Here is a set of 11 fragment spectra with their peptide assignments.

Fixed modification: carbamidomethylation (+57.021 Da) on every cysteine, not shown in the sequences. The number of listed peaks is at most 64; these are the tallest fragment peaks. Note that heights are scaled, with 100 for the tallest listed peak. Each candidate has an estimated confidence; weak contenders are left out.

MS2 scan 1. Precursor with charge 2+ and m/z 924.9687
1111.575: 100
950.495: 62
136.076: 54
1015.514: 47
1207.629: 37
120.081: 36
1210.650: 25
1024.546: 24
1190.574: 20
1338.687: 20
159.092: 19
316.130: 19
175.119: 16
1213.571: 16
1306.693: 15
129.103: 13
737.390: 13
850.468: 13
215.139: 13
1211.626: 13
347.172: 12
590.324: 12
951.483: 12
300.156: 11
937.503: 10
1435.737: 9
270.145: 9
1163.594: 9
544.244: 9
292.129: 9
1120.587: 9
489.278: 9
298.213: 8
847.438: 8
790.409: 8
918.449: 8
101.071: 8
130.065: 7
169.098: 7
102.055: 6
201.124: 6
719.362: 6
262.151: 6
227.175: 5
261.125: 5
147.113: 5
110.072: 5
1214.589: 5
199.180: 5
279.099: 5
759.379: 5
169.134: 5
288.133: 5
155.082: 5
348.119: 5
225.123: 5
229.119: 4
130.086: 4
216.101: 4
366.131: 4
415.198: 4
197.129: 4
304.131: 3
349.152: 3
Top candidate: AAFGYQVSSSLFTGGLSR at M+1
ID confidence: 0.99
Mods: none
Share of listed intensity explained: 44%
Measured neutral mass: 1847.923 Da (M+1 peak)
Residues the ladder does not order: A1-G4, G14-L16
Fragment ions: y1 (175.12) | y2 (262.15) | y5 (489.28) | y6 (590.32) | y7 (737.39) | y8 (850.47) | y9 (937.50) | y10 (1024.55) | y11 (1111.58) | y12 (1210.65) | y13 (1338.69) | b4 (347.17) | b7-18 (719.36) | int SL (201.12) | int YQ (292.13) | int GYQ (349.15) | imm(Q) (101.07) | imm(F) (120.08) | imm(Y) (136.08)

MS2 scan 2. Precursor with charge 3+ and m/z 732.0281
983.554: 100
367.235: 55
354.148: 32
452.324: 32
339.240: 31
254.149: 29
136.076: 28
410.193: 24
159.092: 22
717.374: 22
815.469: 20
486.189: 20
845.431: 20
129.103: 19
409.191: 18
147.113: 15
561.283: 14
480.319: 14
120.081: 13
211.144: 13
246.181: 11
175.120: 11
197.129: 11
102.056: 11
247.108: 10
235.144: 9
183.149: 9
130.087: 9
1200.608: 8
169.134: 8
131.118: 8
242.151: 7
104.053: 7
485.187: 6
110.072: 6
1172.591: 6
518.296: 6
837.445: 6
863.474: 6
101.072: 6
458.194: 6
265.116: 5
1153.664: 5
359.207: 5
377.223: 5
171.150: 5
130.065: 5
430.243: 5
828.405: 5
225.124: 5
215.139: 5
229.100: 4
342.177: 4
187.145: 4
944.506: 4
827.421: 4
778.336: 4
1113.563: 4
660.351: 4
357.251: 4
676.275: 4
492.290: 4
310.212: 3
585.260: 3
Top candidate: LQGGSDKEGFPMVQGVMAPSR at M+3
ID confidence: 0.99
Mods: none
Share of listed intensity explained: 19%
Measured neutral mass: 2193.062 Da (M+3 peak)
Residues the ladder does not order: L1-Q2, G3-F10, P11-M12, P19-S20
Fragment ions: y1 (175.12) | y3 (359.21) | y4 (430.24) | y5 (561.28) | y6 (660.35) | y7 (717.37) | y8 (845.43) | y9 (944.51) | y11 (1172.59) | b2 (242.15) | y3-17 (342.18) | y8-18 (827.42) | y8-17 (828.41) | b2-17 (225.12) | imm(Q) (101.07) | imm(E) (102.06) | imm(M) (104.05) | imm(F) (120.08)

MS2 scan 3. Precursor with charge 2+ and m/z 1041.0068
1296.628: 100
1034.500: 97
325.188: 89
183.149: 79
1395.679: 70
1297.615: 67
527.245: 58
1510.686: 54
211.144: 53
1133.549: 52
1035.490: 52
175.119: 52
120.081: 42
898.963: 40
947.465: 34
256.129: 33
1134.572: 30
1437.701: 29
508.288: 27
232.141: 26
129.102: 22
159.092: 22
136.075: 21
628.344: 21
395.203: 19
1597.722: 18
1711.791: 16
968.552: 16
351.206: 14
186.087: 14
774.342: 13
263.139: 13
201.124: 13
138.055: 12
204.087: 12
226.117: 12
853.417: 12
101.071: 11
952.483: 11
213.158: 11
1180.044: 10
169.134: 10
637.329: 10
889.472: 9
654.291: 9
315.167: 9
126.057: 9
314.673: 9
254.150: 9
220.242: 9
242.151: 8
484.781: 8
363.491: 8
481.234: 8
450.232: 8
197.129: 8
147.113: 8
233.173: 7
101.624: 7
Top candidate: SAPLNSDVYVSFYEIYGR at M+1
ID confidence: 0.99
Mods: none
Share of listed intensity explained: 60%
Measured neutral mass: 2079.999 Da (M+1 peak)
Residues the ladder does not order: S1-P3, N5-D7, F12-Y13
Fragment ions: y1 (175.12) | y2 (232.14) | y3 (395.20) | y4 (508.29) | y5 (637.33) | y8 (1034.50) | y10 (1296.63) | y11 (1395.68) | y14 (1711.79) | b3 (256.13) | b9 (947.47) | b11 (1133.55) | y16-18^2+ (952.48) | b4-18 (351.21) | int PL-28 (183.15) | int PL (211.14) | int VY (263.14) | int LNS (315.17) | int PLN (325.19) | int PLNSD (527.25) | imm(F) (120.08) | imm(Y) (136.08)

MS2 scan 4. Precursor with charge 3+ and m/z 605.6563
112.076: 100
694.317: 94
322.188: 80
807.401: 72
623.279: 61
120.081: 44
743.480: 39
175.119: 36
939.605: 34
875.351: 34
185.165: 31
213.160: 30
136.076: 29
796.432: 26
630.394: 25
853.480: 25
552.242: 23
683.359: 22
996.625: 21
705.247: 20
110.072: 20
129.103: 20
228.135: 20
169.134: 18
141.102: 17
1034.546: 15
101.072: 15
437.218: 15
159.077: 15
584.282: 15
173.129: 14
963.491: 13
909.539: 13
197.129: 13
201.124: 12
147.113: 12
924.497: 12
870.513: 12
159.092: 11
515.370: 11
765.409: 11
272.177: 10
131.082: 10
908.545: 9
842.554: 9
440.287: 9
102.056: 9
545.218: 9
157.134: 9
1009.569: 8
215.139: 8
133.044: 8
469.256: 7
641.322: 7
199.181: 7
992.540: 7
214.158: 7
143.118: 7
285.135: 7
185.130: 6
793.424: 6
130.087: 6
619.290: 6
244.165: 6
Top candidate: HFEMCLGPVIDVLKR at M+1
ID confidence: 0.99
Mods: only the fixed ones
Share of listed intensity explained: 25%
Measured neutral mass: 1813.947 Da (M+1 peak)
Residues the ladder does not order: H1-F2, E3-M4, V12-K14
Fragment ions: y1 (175.12) | y4 (515.37) | y5 (630.39) | y6 (743.48) | y7 (842.55) | y8 (939.61) | y9 (996.63) | y13^2+ (765.41) | b2 (285.14) | b4 (545.22) | b5 (705.25) | b7 (875.35) | imm(E) (102.06) | imm(H) (110.07) | imm(F) (120.08) | imm(C(cam)) (133.04)

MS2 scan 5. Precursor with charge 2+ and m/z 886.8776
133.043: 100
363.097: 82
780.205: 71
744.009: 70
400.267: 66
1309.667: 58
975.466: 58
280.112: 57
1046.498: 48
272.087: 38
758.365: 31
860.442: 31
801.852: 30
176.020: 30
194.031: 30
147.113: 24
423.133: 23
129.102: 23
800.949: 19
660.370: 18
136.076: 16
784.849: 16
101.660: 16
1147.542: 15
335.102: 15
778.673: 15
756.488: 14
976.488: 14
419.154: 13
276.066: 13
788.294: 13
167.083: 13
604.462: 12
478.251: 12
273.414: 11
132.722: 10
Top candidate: SDCFDTADAETQNAVK at M+1
ID confidence: 0.90
Mods: only the fixed ones
Share of listed intensity explained: 39%
Measured neutral mass: 1771.741 Da (M+1 peak)
Residues the ladder does not order: S1-C3, F4-D5, A9-E10, T11-V15
Fragment ions: y1 (147.11) | y6 (660.37) | y8 (860.44) | y9 (975.47) | y10 (1046.50) | y11 (1147.54) | b3 (363.10) | y1-18 (129.10) | a3 (335.10) | int DCF (423.13) | imm(C(cam)) (133.04)

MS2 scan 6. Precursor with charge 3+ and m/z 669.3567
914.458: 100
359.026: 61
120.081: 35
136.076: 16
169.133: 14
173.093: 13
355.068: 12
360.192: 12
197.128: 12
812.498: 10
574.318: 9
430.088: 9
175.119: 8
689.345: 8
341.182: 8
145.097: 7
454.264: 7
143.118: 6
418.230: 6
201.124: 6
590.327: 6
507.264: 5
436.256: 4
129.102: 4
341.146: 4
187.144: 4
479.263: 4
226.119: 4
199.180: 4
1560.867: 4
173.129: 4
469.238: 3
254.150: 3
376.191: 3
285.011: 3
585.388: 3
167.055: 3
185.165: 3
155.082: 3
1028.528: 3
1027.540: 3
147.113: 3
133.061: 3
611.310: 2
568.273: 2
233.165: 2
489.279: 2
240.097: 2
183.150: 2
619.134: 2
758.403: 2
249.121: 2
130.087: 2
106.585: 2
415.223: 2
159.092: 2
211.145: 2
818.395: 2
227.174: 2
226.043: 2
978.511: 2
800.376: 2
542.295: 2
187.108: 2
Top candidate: ATVSIPVYFLPQDGVAAEK at M+1
ID confidence: 0.90
Mods: none
Share of listed intensity explained: 61%
Measured neutral mass: 2005.048 Da (M+1 peak)
Residues the ladder does not order: A1-T2, V3-F9, P11-Q12, G14-V15, A16-E18
Fragment ions: y1 (147.11) | y4 (418.23) | y6 (574.32) | y7 (689.35) | y9 (914.46) | y10 (1027.54) | b2 (173.09) | y1-18 (129.10) | y1-17 (130.09) | y8-17 (800.38) | y14-18^2+ (758.40) | b2-18 (155.08) | b3-18 (254.15) | b4-18 (341.18) | b5-18 (454.26) | a2 (145.10) | int PV-28 (169.13) | int TV-28 (173.13) | int IP-28 (183.15) | int VS (187.11) | int PV (197.13) | int TV (201.12) | int IP (211.15) | int PQ (226.12) | int PQD (341.15) | int PVY (360.19) | int PQDGVA (568.27) | imm(F) (120.08) | imm(Y) (136.08)

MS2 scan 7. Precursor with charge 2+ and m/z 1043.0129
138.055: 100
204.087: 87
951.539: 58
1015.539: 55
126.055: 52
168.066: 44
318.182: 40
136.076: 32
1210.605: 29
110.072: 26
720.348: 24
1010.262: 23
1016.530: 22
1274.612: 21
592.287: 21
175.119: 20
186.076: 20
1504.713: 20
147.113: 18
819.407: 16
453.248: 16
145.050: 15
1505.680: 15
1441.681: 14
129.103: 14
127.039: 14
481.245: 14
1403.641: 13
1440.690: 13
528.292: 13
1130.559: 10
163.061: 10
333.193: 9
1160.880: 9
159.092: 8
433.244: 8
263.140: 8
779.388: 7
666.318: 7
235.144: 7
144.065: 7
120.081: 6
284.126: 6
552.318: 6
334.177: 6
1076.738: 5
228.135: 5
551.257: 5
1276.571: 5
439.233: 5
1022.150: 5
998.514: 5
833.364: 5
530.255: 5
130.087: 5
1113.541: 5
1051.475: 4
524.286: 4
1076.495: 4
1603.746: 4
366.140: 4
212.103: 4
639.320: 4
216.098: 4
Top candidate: FGIYVTEGSDPVVQGNM[Oxidation]VR at M+1
ID confidence: 0.99
Mods: oxidation on M17
Share of listed intensity explained: 39%
Measured neutral mass: 2084.011 Da (M+1 peak)
Residues the ladder does not order: F1-I3, G8-S9, P11-V12, G15-V18
Fragment ions: y1 (175.12) | y5 (592.29) | y6 (720.35) | y7 (819.41) | y9 (1015.54) | y10 (1130.56) | y12 (1274.61) | y13 (1403.64) | y14 (1504.71) | y15 (1603.75) | b3 (318.18) | b4 (481.25) | y5-64 (528.29) | y9-64 (951.54) | y9-17 (998.51) | y10-17 (1113.54) | b10-18 (1051.48) | a4 (453.25) | int GIY (334.18) | int GIYV (433.24) | imm(F) (120.08) | imm(Y) (136.08)

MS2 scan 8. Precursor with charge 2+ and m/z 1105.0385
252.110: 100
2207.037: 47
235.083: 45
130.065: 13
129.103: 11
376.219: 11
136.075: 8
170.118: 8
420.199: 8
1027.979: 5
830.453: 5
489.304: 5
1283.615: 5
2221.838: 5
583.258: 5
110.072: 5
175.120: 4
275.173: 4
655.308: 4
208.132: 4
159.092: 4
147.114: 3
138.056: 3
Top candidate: NHPAYASIADTQGTEYLTQK at M+1
ID confidence: 0.90
Mods: none
Share of listed intensity explained: 67%
Measured neutral mass: 2208.062 Da (M+1 peak)
Residues the ladder does not order: N1-H2, P3-A4, A6-A9, D10-Y16
Fragment ions: y1 (147.11) | y2 (275.17) | y3 (376.22) | y4 (489.30) | y11 (1283.62) | b2 (252.11) | b4 (420.20) | b5 (583.26) | y1-18 (129.10) | b2-17 (235.08) | imm(H) (110.07) | imm(Y) (136.08)

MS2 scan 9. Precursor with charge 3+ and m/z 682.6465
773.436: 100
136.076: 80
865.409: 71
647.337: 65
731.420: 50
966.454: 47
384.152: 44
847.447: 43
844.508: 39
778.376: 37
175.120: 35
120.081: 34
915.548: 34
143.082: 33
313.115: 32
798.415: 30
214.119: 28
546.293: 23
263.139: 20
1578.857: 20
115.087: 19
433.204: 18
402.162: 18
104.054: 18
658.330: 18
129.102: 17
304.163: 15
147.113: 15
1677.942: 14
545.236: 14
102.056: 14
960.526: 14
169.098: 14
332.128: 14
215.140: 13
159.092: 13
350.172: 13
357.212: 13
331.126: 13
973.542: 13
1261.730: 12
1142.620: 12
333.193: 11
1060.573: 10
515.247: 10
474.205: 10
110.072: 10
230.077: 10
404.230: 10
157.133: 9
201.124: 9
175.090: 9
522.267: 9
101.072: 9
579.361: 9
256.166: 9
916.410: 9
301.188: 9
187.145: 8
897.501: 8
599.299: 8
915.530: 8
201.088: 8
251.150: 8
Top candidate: AAAMEAIEEYTSMTLEER at M+1
ID confidence: 0.99
Mods: none
Share of listed intensity explained: 41%
Measured neutral mass: 2044.918 Da (M+1 peak)
Residues the ladder does not order: M4-E5
Fragment ions: y1 (175.12) | y2 (304.16) | y3 (433.20) | y4 (546.29) | y5 (647.34) | y6 (778.38) | y7 (865.41) | y8 (966.45) | b2 (143.08) | b3 (214.12) | b5 (474.21) | b6 (545.24) | b7 (658.33) | b9 (916.41) | a2 (115.09) | int AME (332.13) | imm(E) (102.06) | imm(M) (104.05) | imm(Y) (136.08)

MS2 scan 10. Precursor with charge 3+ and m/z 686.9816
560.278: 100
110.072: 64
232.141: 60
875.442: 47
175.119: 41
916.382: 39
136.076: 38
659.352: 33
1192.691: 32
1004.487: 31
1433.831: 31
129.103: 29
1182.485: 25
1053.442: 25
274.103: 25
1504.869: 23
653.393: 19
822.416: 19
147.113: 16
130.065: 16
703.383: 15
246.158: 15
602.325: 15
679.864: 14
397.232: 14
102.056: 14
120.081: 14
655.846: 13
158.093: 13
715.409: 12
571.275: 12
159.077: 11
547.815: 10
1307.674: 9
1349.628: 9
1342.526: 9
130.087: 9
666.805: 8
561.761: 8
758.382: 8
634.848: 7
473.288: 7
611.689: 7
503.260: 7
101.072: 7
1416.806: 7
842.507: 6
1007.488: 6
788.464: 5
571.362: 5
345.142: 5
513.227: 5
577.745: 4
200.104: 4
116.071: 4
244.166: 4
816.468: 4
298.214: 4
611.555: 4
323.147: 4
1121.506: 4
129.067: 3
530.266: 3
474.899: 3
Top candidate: RPEEGMSEHECIENLAR at M+2
ID confidence: 0.99
Mods: only the fixed ones
Share of listed intensity explained: 35%
Measured neutral mass: 2057.923 Da (M+2 peak)
Residues the ladder does not order: R1-E8, N14-L15
Fragment ions: y1 (175.12) | y2 (246.16) | y4 (473.29) | y5 (602.33) | y6 (715.41) | y7 (875.44) | y8 (1004.49) | y9^2+ (571.28) | b8 (916.38) | b9 (1053.44) | b10 (1182.49) | b11 (1342.53) | y1-17 (158.09) | imm(E) (102.06) | imm(H) (110.07)

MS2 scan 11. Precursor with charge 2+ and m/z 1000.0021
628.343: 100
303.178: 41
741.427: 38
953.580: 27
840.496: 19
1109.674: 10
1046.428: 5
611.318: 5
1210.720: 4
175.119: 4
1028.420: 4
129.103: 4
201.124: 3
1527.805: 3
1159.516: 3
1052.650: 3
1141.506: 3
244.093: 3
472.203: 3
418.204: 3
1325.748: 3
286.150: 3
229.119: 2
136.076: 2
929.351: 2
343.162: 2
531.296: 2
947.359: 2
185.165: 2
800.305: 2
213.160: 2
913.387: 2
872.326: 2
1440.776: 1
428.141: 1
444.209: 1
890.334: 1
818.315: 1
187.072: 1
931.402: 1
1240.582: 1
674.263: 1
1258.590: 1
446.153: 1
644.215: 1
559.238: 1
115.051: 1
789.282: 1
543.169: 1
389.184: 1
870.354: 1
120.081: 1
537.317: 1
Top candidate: DLGGESDDTGVLVIPLDQR
ID confidence: 0.99
Mods: none
Share of listed intensity explained: 93%
Measured neutral mass: 1997.990 Da
Cleavage: one end was not made by the enzyme
Residues the ladder does not order: D1-L2, P15-L16
Fragment ions: y1 (175.12) | y2 (303.18) | y3 (418.20) | y5 (628.34) | y6 (741.43) | y7 (840.50) | y8 (953.58) | y9 (1052.65) | y10 (1109.67) | y11 (1210.72) | y12 (1325.75) | y13 (1440.78) | y14 (1527.81) | b2 (229.12) | b4 (343.16) | b5 (472.20) | b6 (559.24) | b7 (674.26) | b9 (890.33) | b10 (947.36) | b11 (1046.43) | b12 (1159.52) | b13 (1258.59) | y2-17 (286.15) | y5-17 (611.32) | b9-18 (872.33) | b10-18 (929.35) | b11-18 (1028.42) | b12-18 (1141.51) | b13-18 (1240.58) | a2 (201.12) | a5 (444.21) | int GG (115.05) | int VL-28 (185.17) | int GE (187.07) | int VL (213.16) | int DQ (244.09)

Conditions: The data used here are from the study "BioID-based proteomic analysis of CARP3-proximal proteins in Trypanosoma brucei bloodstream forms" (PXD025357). Organism: Trypanosoma brucei. BioID streptavidin enrichment; short SDS-PAGE single band, reduction, alkylation, in-gel trypsin digest; nanoLC C18 108 min gradient on Q Exactive, positive mode, top-12 data-dependent HCD. The enzyme used for digestion was trypsin. Acquired on Q Exactive. Processing: isotope clusters collapsed and converted to charge 1; other peaks left as measured.